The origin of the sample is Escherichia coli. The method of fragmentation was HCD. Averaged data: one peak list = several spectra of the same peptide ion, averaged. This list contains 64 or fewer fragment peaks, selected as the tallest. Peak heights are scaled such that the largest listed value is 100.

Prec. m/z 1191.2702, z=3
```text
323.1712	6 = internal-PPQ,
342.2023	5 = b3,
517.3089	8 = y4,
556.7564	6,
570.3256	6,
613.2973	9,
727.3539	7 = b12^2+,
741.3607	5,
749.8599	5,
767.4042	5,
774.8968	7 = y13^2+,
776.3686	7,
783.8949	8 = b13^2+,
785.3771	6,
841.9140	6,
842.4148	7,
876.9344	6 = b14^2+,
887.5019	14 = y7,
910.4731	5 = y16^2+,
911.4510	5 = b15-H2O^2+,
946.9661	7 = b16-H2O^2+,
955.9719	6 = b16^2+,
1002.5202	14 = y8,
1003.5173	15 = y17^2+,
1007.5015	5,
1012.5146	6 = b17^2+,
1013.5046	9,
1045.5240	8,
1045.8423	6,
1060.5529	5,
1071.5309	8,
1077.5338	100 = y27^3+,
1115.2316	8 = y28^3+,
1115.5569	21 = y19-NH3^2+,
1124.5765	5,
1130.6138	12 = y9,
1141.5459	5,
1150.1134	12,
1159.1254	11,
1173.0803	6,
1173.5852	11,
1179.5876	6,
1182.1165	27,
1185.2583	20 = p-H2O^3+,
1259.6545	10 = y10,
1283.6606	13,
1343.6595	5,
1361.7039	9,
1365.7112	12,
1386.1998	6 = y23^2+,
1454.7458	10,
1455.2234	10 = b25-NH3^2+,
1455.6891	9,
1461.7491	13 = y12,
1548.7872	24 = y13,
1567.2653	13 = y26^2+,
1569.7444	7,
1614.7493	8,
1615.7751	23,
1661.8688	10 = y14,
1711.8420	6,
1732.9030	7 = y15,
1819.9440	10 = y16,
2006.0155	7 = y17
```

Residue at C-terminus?
The residue is arginine (R).

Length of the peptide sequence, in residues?
Number of residues: 30.

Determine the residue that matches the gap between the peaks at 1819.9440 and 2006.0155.
A gap of 186.0715 fits tryptophan (W), residue mass 186.0793.

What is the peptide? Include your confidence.
EVLPPQHNC[Carbamidomethyl]LHQLWSALSTTEKDQLEQITR (almost certain, 99%)